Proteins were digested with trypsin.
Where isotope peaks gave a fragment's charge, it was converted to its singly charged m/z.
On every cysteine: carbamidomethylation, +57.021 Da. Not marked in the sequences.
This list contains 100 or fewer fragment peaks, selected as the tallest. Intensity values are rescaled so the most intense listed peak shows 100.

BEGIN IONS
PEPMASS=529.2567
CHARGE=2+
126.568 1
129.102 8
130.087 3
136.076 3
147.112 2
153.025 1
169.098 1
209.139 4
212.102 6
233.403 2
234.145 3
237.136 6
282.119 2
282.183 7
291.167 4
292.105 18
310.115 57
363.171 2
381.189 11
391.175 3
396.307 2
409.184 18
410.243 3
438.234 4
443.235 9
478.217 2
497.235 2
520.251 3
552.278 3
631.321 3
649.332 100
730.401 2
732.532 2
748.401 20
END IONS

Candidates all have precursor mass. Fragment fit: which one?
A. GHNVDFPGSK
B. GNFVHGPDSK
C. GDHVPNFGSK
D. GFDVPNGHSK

(C)

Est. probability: 0.99
Assignments: 129.102 y1-H2O; 130.087 y1-NH3; 147.112 y1; 209.139 internal HV-CO; 212.102 internal PN; 234.145 y2; 237.136 internal HV; 282.119 a3; 291.167 y3; 292.105 b3-H2O; 310.115 b3; 381.189 a4; 391.175 b4-H2O; 409.184 b4; 438.234 y4; 443.235 y8++; 520.251 precursor-H2O++; 552.278 y5; 631.321 y6-H2O; 649.332 y6; 748.401 y7